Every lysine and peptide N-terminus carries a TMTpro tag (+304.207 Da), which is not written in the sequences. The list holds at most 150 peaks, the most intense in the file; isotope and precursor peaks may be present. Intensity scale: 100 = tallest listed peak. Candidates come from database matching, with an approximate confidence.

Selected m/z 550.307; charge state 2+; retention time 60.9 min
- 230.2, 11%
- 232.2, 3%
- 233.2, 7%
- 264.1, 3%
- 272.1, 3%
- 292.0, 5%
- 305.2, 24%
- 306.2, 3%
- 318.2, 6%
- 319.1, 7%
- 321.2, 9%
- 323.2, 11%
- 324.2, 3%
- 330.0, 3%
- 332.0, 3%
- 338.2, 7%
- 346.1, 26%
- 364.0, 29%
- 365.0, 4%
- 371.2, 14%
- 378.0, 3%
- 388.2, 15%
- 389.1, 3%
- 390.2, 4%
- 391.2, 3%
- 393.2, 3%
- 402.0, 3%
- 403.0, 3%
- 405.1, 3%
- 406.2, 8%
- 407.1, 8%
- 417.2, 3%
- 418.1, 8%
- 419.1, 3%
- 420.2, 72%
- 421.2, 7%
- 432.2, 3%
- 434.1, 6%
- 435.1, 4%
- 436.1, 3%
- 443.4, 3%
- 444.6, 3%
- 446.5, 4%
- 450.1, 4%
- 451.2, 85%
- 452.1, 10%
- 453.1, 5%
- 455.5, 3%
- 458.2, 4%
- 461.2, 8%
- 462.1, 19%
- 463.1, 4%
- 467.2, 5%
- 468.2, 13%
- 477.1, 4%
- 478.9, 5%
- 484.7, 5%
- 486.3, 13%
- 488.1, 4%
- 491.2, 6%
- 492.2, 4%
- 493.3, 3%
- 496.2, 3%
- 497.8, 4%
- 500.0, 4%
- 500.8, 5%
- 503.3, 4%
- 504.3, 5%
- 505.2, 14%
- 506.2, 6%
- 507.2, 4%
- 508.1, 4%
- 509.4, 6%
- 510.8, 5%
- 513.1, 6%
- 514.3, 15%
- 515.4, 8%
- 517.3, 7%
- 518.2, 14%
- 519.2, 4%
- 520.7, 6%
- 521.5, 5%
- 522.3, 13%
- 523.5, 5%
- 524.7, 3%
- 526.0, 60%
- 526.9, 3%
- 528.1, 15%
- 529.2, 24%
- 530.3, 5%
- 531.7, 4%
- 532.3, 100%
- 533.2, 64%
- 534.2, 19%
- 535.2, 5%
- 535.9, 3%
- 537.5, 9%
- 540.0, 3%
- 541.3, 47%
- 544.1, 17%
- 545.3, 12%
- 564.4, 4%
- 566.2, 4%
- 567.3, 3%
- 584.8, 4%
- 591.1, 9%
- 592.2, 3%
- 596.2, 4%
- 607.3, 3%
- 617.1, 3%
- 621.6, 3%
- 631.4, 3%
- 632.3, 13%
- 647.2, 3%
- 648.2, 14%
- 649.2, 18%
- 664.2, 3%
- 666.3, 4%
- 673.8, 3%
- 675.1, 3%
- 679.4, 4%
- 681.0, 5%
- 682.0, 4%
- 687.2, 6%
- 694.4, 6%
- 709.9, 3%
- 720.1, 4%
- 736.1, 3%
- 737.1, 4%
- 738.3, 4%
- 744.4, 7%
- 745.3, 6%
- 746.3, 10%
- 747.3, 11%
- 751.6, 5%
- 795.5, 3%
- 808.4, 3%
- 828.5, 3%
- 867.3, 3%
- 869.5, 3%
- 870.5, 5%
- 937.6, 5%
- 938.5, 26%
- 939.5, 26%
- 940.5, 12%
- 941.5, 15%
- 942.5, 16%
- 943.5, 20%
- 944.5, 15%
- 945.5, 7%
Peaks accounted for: {"232.2": "y2+", "319.1": "y3+", "418.1": "y4+", "533.2": "y5+", "632.3": "y6+", "468.2": "b1+", "541.3": "prec-H2O++", "419.1": "y4+ isotope", "534.2": "y5+ isotope"}
Putative peptide: YVDVSGR
Conf.: 0.65
Could also be: none

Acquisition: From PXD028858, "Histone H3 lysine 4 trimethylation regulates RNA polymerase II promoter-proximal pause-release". Species sampled: Mus musculus. Sample conditions: strain: E14 embryonic stem cells, DPY30-mAID; material: cells; extract: immunoprecipitate; mixed conditions: vehicle (DMSO) 0 h and auxin 8 h; anti-RNA polymerase II and IgG control pull-downs. Enzymatic digestion was performed using trypsin. Note that the data were acquired on Orbitrap Fusion Lumos with CID fragmentation. Fragment m/z values are accurate only to about 0.5.